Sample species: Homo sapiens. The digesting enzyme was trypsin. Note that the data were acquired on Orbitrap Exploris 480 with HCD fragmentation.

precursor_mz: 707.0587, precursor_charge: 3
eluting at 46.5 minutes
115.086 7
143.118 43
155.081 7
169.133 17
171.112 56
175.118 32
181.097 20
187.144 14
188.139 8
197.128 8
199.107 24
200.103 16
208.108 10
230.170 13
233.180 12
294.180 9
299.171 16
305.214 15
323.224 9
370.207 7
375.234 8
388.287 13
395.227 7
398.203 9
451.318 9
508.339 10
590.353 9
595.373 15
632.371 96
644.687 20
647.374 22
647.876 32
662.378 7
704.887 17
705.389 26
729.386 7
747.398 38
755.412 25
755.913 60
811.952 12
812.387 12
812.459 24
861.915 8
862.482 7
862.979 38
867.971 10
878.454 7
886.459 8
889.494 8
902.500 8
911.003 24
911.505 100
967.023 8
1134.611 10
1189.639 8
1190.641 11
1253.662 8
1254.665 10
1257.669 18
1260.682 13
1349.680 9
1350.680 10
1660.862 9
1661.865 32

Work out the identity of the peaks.
ion	m/z
y1+	175.12
y3+	375.23
y6+	632.37
y7+	747.40
y8++	590.35
y9++	647.37
y10++	704.89
y11++	755.41
y12++	811.95
y13++	862.48
y14++	911.00
b2+	171.11
b3+	299.17
y7-H2O+	729.39
a2+	143.12
internal AQPT	398.20
internal DNK[TMTpro]	662.38
intact tag	305.21
y9++ iso1	647.88
y10++ iso1	705.39

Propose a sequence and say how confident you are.
VAQPTITDNK[TMTpro]DGTVTVR (0.99)

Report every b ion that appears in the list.
b2 and b3.

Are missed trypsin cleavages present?
1 missed: after K10.

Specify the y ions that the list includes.
y1, y3, y6, y7, y8, y9, y10, y11, y12, y13 and y14.